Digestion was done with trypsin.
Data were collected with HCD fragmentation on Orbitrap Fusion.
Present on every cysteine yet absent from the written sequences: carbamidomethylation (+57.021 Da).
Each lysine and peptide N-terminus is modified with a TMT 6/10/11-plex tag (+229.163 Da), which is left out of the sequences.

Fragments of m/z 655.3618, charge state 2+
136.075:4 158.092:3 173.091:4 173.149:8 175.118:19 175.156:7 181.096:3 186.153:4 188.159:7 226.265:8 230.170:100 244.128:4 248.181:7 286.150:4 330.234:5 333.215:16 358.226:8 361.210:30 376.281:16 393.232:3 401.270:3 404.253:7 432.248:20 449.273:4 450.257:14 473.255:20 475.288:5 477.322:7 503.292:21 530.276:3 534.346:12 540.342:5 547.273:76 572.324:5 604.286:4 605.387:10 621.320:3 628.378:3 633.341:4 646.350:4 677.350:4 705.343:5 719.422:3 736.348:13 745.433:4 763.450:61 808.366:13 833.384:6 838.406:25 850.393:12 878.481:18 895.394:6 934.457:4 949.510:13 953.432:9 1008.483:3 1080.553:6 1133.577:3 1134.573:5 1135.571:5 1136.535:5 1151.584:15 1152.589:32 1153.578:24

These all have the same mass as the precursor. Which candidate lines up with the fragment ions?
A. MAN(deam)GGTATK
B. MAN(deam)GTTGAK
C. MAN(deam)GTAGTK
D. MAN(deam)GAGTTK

Chosen: C (MAN(deam)GTAGTK). For the b and y ions, the match counts are 10 for A, 11 for B, 13 for C and 10 for D.

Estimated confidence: 99%
What each peak is:
mz,ion
376.281,y1
477.322,y2
534.346,y3
605.387,y4
763.450,y6
878.481,y7
949.510,y8
361.210,b1
432.248,b2
547.273,b3
604.286,b4
705.343,b5
934.457,b8
745.433,y6-18
333.215,a1
404.253,a2
677.350,a5
646.350,precursor-18^2
230.170,intact tag